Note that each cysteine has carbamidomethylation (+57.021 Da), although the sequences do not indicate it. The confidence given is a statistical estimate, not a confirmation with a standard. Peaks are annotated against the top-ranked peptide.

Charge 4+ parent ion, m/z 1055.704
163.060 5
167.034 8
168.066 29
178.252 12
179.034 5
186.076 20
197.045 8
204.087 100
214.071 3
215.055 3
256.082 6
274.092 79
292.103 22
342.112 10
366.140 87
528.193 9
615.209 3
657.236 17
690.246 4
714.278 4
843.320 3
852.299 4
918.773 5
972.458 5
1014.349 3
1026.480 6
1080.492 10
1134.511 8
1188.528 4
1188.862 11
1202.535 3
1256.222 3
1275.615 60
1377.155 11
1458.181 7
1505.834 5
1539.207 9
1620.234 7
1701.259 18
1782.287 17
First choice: unassigned

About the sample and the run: This one is from Homo sapiens. The enzyme used for digestion was trypsin. The measurements used Orbitrap Fusion Lumos as the mass spectrometer and HCD for fragmentation.